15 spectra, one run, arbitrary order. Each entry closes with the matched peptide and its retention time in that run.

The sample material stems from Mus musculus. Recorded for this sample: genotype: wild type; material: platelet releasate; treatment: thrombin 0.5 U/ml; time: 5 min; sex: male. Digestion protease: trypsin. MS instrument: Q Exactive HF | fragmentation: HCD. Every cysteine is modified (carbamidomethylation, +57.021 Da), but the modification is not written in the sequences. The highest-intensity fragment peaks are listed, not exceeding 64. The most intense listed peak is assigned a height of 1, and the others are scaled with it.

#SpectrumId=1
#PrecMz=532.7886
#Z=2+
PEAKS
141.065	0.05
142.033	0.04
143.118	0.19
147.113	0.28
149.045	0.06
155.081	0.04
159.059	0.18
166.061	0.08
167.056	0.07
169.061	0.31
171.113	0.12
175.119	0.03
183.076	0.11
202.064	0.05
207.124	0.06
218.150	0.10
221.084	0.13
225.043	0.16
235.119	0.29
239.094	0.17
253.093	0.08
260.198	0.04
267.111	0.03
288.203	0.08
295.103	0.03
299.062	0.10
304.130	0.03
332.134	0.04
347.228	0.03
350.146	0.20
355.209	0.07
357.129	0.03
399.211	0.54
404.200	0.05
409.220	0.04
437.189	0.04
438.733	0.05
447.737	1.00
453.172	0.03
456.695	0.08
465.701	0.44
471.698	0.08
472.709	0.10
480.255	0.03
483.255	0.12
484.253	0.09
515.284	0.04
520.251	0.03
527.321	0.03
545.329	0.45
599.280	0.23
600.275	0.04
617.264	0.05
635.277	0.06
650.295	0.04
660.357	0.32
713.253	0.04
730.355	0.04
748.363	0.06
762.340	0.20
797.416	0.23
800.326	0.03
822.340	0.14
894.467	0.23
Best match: VAPHDPTSLK
Match confidence: confident, 99%
Ions assigned:
* 143.118 = a(2)
* 147.113 = y(1)
* 171.113 = b(2)
* 207.124 = internal PH-CO
* 235.119 = internal PH
* 253.093 = internal HD
* 260.198 = y(2)
* 347.228 = y(3)
* 350.146 = internal PHD
* 399.211 = y(7)^2
* 438.733 = y(8)-H2O^2
* 447.737 = y(8)^2
* 483.255 = y(9)^2
* 520.251 = b(5)
* 527.321 = y(5)-H2O
* 545.329 = y(5)
* 635.277 = internal PHDPTS
* 660.357 = y(6)
* 797.416 = y(7)
* 894.467 = y(8)
tR = 28.5 min

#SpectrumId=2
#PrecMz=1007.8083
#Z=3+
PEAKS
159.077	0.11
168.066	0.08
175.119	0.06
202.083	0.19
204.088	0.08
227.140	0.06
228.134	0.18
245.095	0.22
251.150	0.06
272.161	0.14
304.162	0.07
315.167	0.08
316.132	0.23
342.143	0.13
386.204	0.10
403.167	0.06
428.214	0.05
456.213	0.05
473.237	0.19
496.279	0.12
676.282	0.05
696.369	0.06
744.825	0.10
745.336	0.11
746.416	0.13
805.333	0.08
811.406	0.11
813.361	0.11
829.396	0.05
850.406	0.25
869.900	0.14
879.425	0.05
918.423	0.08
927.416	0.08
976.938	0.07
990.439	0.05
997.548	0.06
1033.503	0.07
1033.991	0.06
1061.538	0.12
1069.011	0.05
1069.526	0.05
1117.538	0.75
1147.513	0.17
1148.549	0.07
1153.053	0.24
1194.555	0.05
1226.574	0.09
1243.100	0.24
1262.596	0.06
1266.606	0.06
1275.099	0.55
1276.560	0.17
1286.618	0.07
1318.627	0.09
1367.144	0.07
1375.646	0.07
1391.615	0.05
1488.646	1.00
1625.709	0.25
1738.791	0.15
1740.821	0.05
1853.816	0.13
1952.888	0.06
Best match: SAINSPM(+15.99)APALVDIHPEDTQLEENEER
Match confidence: confident, 99%
Ions assigned:
* 159.077 = b(2)
* 175.119 = y(1)
* 202.083 = internal NS
* 228.134 = internal IN
* 245.095 = internal PM(+15.99)
* 251.150 = internal IH
* 272.161 = b(3)
* 304.162 = y(2)
* 315.167 = internal INS
* 316.132 = internal PM(+15.99)A
* 386.204 = b(4)
* 403.167 = y(6)^2
* 456.213 = b(5)-NH3
* 473.237 = b(5)
* 496.279 = internal PALVD
* 676.282 = y(5)
* 744.825 = y(12)^2
* 805.333 = y(6)
* 813.361 = y(13)^2
* 869.900 = y(14)^2
* 918.423 = y(7)
* 927.416 = y(15)^2
* 976.938 = y(16)^2
* 1033.503 = y(17)^2
* 1069.011 = y(18)^2
* 1069.526 = b(11)
* 1117.538 = y(19)^2
* 1147.513 = y(9)
* 1153.053 = y(20)^2
* 1226.574 = y(21)^2
* 1243.100 = y(22)-CH4SO^2
* 1266.606 = b(13)-NH3
* 1275.099 = y(22)^2
* 1286.618 = b(24)-NH3^2
* 1318.627 = y(23)^2
* 1375.646 = y(24)^2
* 1488.646 = y(12)
* 1625.709 = y(13)
* 1738.791 = y(14)
* 1853.816 = y(15)
* 1952.888 = y(16)
tR = 56.2 min

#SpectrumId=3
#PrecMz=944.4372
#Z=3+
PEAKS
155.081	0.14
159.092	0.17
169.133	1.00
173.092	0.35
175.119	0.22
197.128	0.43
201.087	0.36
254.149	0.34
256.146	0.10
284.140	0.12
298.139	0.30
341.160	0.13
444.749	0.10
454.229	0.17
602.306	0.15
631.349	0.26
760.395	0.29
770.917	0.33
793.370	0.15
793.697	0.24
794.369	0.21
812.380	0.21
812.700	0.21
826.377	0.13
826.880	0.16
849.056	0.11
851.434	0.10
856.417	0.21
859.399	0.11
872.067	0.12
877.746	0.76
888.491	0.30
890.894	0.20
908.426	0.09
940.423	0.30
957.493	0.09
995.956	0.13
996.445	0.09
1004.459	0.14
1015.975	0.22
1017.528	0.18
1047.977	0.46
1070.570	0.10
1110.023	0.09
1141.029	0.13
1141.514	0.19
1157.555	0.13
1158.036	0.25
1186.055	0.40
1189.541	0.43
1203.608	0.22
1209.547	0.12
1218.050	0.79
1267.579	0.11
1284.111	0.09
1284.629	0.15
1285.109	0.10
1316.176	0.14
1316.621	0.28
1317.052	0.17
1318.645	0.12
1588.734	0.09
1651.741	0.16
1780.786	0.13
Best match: AEPVGPWSQVEGM(+15.99)EDWEKESQLQR
Match confidence: confident, 99%
Ions assigned:
* 155.081 = internal GP
* 159.092 = W immonium
* 169.133 = internal PV-CO
* 173.092 = a(2)
* 175.119 = y(1)
* 197.128 = internal PV
* 201.087 = b(2)
* 254.149 = internal PVG
* 256.146 = internal PW-CO
* 284.140 = internal PW
* 298.139 = b(3)
* 341.160 = internal GPW
* 444.749 = y(7)^2
* 454.229 = b(5)
* 602.306 = y(9)^2
* 631.349 = y(5)
* 760.395 = y(6)
* 794.369 = y(13)-CH4SO^2
* 826.377 = y(13)^2
* 826.880 = y(13)^2 M+1
* 877.746 = y(22)^3
* 888.491 = y(7)
* 890.894 = y(14)^2
* 908.426 = y(15)-CH4SO^2
* 940.423 = y(15)^2
* 995.956 = y(16)-NH3^2
* 1004.459 = y(16)^2
* 1015.975 = y(17)-CH4SO^2
* 1017.528 = y(8)
* 1047.977 = y(17)^2
* 1186.055 = y(20)-CH4SO^2
* 1189.541 = y(19)^2
* 1203.608 = y(9)
* 1209.547 = y(20)-NH3^2
* 1218.050 = y(20)^2
* 1267.579 = y(21)^2
* 1318.645 = y(10)
* 1651.741 = y(13)
* 1780.786 = y(14)
tR = 56.1 min

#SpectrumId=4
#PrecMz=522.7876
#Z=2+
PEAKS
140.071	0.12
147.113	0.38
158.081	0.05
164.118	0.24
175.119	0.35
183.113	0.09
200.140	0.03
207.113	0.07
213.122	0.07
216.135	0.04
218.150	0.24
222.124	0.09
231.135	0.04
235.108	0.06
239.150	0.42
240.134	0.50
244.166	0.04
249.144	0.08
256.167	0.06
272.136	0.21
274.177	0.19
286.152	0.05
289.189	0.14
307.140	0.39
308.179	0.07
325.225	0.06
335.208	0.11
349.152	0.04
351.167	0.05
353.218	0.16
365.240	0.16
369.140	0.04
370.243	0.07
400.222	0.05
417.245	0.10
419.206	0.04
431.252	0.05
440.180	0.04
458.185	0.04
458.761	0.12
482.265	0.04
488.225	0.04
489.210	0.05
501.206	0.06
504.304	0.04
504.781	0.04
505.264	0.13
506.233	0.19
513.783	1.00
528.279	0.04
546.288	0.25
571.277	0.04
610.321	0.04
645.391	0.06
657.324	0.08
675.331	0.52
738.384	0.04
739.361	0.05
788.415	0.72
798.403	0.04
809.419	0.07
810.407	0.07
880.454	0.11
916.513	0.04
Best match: QKIEEQAAK
Match confidence: confident, 99%
Ions assigned:
* 147.113 = y(1)
* 200.140 = y(2)-H2O
* 218.150 = y(2)
* 239.150 = b(2)-H2O
* 240.134 = b(2)-NH3
* 289.189 = y(3)
* 353.218 = b(3)-NH3
* 370.243 = b(3)
* 400.222 = y(4)-NH3
* 417.245 = y(4)
* 458.185 = internal EEQA
* 458.761 = y(8)^2
* 482.265 = b(4)-NH3
* 513.783 = precursor-H2O^2
* 528.279 = y(5)-H2O
* 546.288 = y(5)
* 610.321 = b(5)-H2O
* 657.324 = y(6)-H2O
* 675.331 = y(6)
* 738.384 = b(6)-H2O
* 739.361 = b(6)-NH3
* 788.415 = y(7)
* 809.419 = b(7)-H2O
* 810.407 = b(7)-NH3
* 880.454 = b(8)-H2O
* 916.513 = y(8)
tR = 14.0 min

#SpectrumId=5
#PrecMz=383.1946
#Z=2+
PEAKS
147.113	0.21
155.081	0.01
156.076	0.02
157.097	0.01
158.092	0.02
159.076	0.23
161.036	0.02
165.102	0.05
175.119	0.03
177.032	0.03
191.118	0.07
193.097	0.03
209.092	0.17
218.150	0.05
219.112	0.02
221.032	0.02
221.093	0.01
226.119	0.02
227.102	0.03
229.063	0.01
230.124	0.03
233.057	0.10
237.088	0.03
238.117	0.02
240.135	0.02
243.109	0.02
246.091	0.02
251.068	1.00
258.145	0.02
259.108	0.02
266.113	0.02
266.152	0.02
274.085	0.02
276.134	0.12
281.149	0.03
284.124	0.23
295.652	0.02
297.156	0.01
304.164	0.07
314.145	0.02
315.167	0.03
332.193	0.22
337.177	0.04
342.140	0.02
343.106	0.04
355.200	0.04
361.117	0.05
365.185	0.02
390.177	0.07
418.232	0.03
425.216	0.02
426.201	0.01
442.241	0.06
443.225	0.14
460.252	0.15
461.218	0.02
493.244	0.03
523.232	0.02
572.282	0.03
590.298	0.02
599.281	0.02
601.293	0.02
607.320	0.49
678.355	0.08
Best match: SAFQNAK
Match confidence: fairly confident, 90%
Ions assigned:
* 147.113 = y(1)
* 159.076 = b(2)
* 218.150 = y(2)
* 295.652 = y(5)-NH3^2
* 304.164 = y(5)^2
* 314.145 = internal QNA
* 315.167 = y(3)-NH3
* 332.193 = y(3)
* 390.177 = internal FQN
* 442.241 = y(4)-H2O
* 443.225 = y(4)-NH3
* 460.252 = y(4)
* 461.218 = internal AFQN
* 590.298 = y(5)-NH3
* 607.320 = y(5)
* 678.355 = y(6)
tR = 14.5 min

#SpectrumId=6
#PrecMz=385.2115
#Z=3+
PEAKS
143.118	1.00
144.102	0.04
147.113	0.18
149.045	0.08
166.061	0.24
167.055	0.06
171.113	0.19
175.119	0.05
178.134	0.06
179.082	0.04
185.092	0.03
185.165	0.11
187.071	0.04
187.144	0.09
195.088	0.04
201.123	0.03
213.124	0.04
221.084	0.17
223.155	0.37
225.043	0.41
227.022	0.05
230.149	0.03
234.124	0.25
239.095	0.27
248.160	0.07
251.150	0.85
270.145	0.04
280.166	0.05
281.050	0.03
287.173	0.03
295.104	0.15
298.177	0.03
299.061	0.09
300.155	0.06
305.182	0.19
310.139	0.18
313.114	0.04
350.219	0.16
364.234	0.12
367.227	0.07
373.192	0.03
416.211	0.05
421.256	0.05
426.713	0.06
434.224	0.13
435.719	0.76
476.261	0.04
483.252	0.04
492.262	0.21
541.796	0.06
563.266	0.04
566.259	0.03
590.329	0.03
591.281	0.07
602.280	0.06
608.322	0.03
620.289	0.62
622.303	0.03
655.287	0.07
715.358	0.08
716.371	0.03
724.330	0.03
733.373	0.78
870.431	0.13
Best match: AVLHIGEEGTK
Match confidence: confident, 99%
Ions assigned:
* 143.118 = a(2)
* 147.113 = y(1)
* 171.113 = b(2)
* 187.071 = internal GE
* 223.155 = internal LH-CO
* 230.149 = y(2)-H2O
* 248.160 = y(2)
* 251.150 = internal LH
* 287.173 = y(3)-H2O
* 300.155 = internal IGE
* 305.182 = y(3)
* 350.219 = internal VLH
* 364.234 = internal LHI
* 416.211 = y(4)-H2O
* 421.256 = b(4)
* 426.713 = y(8)-H2O^2
* 434.224 = y(4)
* 435.719 = y(8)^2
* 483.252 = y(9)-H2O^2
* 492.262 = y(9)^2
* 541.796 = y(10)^2
* 563.266 = y(5)
* 602.280 = y(6)-H2O
* 620.289 = y(6)
* 715.358 = y(7)-H2O
* 733.373 = y(7)
* 870.431 = y(8)
tR = 34.6 min

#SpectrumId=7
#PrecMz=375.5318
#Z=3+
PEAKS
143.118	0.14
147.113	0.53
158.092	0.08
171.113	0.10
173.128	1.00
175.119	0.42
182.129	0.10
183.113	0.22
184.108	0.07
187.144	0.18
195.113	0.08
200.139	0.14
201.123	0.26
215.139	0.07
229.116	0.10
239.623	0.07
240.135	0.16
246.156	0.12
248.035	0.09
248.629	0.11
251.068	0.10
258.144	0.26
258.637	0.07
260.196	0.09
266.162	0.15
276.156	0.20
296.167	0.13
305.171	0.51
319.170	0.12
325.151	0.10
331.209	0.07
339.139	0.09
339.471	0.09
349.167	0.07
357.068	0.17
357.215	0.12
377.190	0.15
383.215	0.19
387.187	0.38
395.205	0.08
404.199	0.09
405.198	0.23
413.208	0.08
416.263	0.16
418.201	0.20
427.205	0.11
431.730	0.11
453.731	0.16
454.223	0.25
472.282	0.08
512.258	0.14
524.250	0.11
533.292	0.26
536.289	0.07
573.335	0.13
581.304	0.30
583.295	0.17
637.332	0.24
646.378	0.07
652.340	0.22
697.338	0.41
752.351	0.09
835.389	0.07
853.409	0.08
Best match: SLQVNAEHAR
Match confidence: confident, 99%
Ions assigned:
* 158.092 = y(1)-NH3
* 173.128 = a(2)
* 175.119 = y(1)
* 183.113 = b(2)-H2O
* 201.123 = b(2)
* 246.156 = y(2)
* 383.215 = y(3)
* 453.731 = y(8)-H2O^2
* 454.223 = y(8)-NH3^2
* 512.258 = y(4)
* 583.295 = y(5)
* 697.338 = y(6)
tR = 25.7 min

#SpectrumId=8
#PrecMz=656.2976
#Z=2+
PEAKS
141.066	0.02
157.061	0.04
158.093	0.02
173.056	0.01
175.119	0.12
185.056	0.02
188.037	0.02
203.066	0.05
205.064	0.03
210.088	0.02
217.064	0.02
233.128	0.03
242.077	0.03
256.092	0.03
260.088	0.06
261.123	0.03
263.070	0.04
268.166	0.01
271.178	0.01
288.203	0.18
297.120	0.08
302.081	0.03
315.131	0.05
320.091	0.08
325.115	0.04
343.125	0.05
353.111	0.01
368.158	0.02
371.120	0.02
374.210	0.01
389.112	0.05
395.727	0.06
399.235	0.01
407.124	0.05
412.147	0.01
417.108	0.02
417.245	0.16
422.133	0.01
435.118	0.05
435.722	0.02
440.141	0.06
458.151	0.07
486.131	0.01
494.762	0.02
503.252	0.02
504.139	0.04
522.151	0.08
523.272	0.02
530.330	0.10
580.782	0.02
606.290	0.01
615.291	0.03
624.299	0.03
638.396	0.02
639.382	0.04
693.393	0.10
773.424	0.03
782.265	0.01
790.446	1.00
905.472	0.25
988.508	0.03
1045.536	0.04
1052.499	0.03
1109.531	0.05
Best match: SDGM(+15.99)DPYIELR
Match confidence: confident, 99%
Ions assigned:
* 158.093 = y(1)-NH3
* 173.056 = internal DG
* 175.119 = y(1)
* 185.056 = b(2)-H2O
* 203.066 = b(2)
* 205.064 = internal GM(+15.99)
* 233.128 = internal PY-CO
* 242.077 = b(3)-H2O
* 260.088 = b(3)
* 261.123 = internal PY
* 263.070 = internal M(+15.99)D
* 271.178 = y(2)-NH3
* 288.203 = y(2)
* 320.091 = internal DGM(+15.99)
* 343.125 = b(4)-CH4SO
* 374.210 = internal PYI
* 389.112 = b(4)-H2O
* 395.727 = y(6)^2
* 399.235 = y(3)-H2O
* 407.124 = b(4)
* 417.245 = y(3)
* 435.118 = internal DGM(+15.99)D
* 458.151 = b(5)-CH4SO
* 503.252 = internal PYIE
* 504.139 = b(5)-H2O
* 522.151 = b(5)
* 530.330 = y(4)
* 624.299 = precursor-CH4SO^2
* 693.393 = y(5)
* 773.424 = y(6)-NH3
* 782.265 = b(7)
* 790.446 = y(6)
* 905.472 = y(7)
* 988.508 = y(8)-CH4SO
* 1045.536 = y(9)-CH4SO
* 1052.499 = y(8)
* 1109.531 = y(9)
tR = 47.7 min

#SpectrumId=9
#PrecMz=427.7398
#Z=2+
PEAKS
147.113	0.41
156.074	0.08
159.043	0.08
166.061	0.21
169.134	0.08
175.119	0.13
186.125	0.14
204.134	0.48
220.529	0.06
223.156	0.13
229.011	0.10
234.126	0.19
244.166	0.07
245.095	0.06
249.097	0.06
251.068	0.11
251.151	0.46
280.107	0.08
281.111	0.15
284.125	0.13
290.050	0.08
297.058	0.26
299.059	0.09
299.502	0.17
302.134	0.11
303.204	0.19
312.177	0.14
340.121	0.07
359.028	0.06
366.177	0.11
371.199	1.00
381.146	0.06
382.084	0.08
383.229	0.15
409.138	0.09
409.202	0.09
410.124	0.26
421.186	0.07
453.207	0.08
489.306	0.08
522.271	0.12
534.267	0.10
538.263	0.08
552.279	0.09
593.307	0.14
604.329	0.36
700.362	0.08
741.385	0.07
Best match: LHDSVVGK
Match confidence: confident, 99%
Ions assigned:
* 147.113 = y(1)
* 186.125 = y(2)-H2O
* 204.134 = y(2)
* 223.156 = a(2)
* 251.151 = b(2)
* 284.125 = internal DSV-H2O
* 302.134 = internal DSV
* 303.204 = y(3)
* 366.177 = b(3)
* 371.199 = y(7)^2
* 453.207 = b(4)
* 489.306 = y(5)
* 534.267 = b(5)-H2O
* 552.279 = b(5)
* 604.329 = y(6)
* 741.385 = y(7)
tR = 17.0 min

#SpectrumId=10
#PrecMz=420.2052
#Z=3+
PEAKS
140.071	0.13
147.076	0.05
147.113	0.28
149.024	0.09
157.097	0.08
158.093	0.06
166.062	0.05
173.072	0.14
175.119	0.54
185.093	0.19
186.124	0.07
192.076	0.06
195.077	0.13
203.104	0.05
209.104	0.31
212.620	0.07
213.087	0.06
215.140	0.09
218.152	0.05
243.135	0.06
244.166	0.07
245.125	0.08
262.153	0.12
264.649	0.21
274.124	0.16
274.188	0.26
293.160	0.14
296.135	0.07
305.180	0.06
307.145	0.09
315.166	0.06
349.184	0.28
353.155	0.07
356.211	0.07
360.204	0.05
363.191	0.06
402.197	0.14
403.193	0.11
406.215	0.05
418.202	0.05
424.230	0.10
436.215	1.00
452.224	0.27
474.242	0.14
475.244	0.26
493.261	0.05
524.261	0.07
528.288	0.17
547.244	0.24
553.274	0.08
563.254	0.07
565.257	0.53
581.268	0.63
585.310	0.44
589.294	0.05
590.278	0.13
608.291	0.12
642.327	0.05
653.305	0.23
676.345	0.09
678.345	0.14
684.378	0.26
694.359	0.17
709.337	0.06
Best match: AHSGVELESSSR
Match confidence: confident, 99%
Ions assigned:
* 157.097 = internal GV
* 158.093 = y(1)-NH3
* 175.119 = y(1)
* 209.104 = b(2)
* 215.140 = internal EL-CO
* 243.135 = internal EL
* 245.125 = y(2)-NH3
* 262.153 = y(2)
* 274.124 = y(5)-H2O^2
* 296.135 = b(3)
* 349.184 = y(3)
* 353.155 = b(4)
* 403.193 = b(8)-H2O^2
* 418.202 = y(4)-H2O
* 424.230 = a(5)
* 436.215 = y(4)
* 452.224 = b(5)
* 547.244 = y(5)-H2O
* 553.274 = a(6)
* 563.254 = b(6)-H2O
* 565.257 = y(5)
* 581.268 = b(6)
* 676.345 = b(7)-H2O
* 678.345 = y(6)
* 694.359 = b(7)
tR = 24.1 min

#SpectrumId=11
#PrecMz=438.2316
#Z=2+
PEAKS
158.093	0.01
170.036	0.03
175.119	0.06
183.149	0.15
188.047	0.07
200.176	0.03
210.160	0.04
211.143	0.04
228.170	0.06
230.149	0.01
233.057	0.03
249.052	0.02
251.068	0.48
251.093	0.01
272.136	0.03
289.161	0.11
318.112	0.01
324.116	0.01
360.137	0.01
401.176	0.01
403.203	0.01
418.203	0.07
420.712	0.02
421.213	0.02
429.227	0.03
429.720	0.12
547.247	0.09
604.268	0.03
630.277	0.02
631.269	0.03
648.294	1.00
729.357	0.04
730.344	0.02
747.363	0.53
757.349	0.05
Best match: KVTEENR
Match confidence: confident, 99%
Ions assigned:
* 158.093 = y(1)-NH3
* 175.119 = y(1)
* 200.176 = a(2)
* 210.160 = b(2)-H2O
* 211.143 = b(2)-NH3
* 228.170 = b(2)
* 272.136 = y(2)-NH3
* 289.161 = y(2)
* 401.176 = y(3)-NH3
* 418.203 = y(3)
* 429.227 = precursor-H2O^2
* 429.720 = precursor-NH3^2
* 547.247 = y(4)
* 630.277 = y(5)-H2O
* 631.269 = y(5)-NH3
* 648.294 = y(5)
* 729.357 = y(6)-H2O
* 747.363 = y(6)
tR = 10.7 min

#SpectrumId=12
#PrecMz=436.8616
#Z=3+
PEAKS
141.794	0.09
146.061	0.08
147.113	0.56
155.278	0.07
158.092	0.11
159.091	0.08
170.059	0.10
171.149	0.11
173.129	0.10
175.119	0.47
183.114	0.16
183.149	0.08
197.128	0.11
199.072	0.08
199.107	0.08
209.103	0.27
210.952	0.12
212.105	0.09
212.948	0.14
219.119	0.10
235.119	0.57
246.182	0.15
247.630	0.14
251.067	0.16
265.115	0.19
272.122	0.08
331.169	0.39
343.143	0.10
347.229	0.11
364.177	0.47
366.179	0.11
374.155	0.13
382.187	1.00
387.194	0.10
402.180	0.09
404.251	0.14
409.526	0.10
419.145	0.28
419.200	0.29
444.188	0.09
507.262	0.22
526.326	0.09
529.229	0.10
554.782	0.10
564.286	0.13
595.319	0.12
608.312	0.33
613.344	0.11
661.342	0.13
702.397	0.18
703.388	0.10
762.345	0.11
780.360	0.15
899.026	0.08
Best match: HPFM(+15.99)GDTCTVK
Match confidence: confident, 99%
Ions assigned:
* 147.113 = y(1)
* 235.119 = b(2)
* 246.182 = y(2)
* 265.115 = b(4)^2
* 347.229 = y(3)
* 364.177 = b(3)-H2O
* 382.187 = b(3)
* 507.262 = y(4)
* 529.229 = b(4)
* 608.312 = y(5)
* 762.345 = y(7)-H2O
* 780.360 = y(7)
tR = 28.1 min

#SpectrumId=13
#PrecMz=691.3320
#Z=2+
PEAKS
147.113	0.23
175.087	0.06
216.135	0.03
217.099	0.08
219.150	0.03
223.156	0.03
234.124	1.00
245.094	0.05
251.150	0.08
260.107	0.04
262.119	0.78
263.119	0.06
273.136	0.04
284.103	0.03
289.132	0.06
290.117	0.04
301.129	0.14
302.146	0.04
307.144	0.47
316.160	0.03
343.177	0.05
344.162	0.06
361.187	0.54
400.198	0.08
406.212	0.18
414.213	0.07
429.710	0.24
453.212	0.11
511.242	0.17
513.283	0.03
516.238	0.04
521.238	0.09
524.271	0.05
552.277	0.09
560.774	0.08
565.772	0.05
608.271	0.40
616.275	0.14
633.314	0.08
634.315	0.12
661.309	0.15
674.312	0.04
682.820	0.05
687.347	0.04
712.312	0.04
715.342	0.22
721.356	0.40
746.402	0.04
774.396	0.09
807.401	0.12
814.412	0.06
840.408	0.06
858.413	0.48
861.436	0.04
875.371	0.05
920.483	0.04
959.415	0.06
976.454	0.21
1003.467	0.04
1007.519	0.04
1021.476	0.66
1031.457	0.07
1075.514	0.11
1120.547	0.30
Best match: NFVYHLSDVCK
Match confidence: confident, 99%
Ions assigned:
* 147.113 = y(1)
* 223.156 = internal HL-CO
* 234.124 = a(2)
* 245.094 = b(2)-NH3
* 251.150 = internal HL
* 260.107 = internal VC
* 262.119 = b(2)
* 273.136 = internal YH-CO
* 289.132 = y(2)-H2O
* 290.117 = y(2)-NH3
* 301.129 = internal YH
* 307.144 = y(2)
* 343.177 = b(3)-H2O
* 344.162 = b(3)-NH3
* 361.187 = b(3)
* 400.198 = internal VYH
* 406.212 = y(3)
* 414.213 = internal YHL
* 429.710 = y(7)^2
* 453.212 = internal HLSD
* 511.242 = y(8)^2
* 513.283 = internal VYHL
* 521.238 = y(4)
* 560.774 = y(9)^2
* 608.271 = y(5)
* 633.314 = a(5)
* 634.315 = y(10)^2
* 661.309 = b(5)
* 682.820 = precursor-NH3^2
* 721.356 = y(6)
* 746.402 = a(6)
* 774.396 = b(6)
* 840.408 = y(7)-H2O
* 858.413 = y(7)
* 976.454 = b(8)
* 1003.467 = y(8)-H2O
* 1021.476 = y(8)
* 1075.514 = b(9)
* 1120.547 = y(9)
tR = 45.0 min

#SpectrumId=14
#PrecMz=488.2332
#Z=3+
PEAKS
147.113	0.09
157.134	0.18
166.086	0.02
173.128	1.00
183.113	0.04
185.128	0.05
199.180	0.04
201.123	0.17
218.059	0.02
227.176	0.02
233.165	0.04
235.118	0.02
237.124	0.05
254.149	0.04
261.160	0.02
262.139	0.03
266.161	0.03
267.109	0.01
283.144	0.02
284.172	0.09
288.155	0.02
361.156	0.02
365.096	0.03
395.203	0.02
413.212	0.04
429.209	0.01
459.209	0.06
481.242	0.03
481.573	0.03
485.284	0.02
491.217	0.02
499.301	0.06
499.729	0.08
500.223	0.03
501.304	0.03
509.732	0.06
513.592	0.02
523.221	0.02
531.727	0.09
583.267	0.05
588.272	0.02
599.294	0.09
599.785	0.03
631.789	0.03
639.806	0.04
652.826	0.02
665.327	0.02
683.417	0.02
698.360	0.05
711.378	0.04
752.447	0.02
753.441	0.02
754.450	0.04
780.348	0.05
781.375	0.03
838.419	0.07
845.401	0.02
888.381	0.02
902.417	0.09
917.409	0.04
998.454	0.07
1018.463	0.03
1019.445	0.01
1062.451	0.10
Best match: SLSLCGM(+15.99)VWEHK
Match confidence: confident, 99%
Ions assigned:
* 147.113 = y(1)
* 173.128 = a(2)
* 183.113 = b(2)-H2O
* 201.123 = b(2)
* 218.059 = internal CG
* 266.161 = y(2)-H2O
* 267.109 = internal EH
* 284.172 = y(2)
* 288.155 = b(3)
* 361.156 = internal SLC
* 365.096 = internal CGM(+15.99)
* 395.203 = y(3)-H2O
* 413.212 = y(3)
* 499.729 = y(8)-CH4SO^2
* 523.221 = y(8)-NH3^2
* 531.727 = y(8)^2
* 588.272 = y(9)^2
* 599.294 = y(4)
* 599.785 = y(10)-CH4SO^2
* 631.789 = y(10)^2
* 698.360 = y(5)
* 838.419 = y(7)-CH4SO
* 845.401 = y(6)
* 902.417 = y(7)
* 998.454 = y(8)-CH4SO
* 1062.451 = y(8)
tR = 47.5 min

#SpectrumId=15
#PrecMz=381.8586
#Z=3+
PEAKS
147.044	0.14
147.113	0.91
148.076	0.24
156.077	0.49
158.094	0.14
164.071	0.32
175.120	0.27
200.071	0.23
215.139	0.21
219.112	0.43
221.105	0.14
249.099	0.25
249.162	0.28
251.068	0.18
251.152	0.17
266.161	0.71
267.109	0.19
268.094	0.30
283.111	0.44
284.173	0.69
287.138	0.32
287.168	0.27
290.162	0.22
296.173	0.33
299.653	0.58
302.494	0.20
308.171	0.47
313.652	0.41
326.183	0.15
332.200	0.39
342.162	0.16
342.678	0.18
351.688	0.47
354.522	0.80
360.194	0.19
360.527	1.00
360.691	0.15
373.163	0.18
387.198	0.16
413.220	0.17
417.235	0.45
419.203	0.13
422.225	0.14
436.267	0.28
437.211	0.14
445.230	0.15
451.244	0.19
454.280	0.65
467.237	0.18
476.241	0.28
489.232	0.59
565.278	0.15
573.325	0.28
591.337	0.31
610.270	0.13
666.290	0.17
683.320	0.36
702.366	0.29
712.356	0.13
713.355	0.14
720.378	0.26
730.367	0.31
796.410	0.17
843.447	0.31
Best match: M(+15.99)YIEHGIHK
Match confidence: confident, 99%
Ions assigned:
* 147.113 = y(1)
* 266.161 = y(2)-H2O
* 283.111 = a(2)
* 284.173 = y(2)
* 296.173 = y(5)^2
* 308.171 = internal HGI
* 351.688 = y(6)-H2O^2
* 360.194 = b(3)-CH4SO
* 360.527 = precursor-CH4SO^3
* 360.691 = y(6)^2
* 417.235 = y(7)^2
* 436.267 = y(4)-H2O
* 445.230 = internal HGIH
* 454.280 = y(4)
* 489.232 = b(4)-CH4SO
* 591.337 = y(5)
* 683.320 = b(6)-CH4SO
* 702.366 = y(6)-H2O
* 720.378 = y(6)
tR = 23.6 min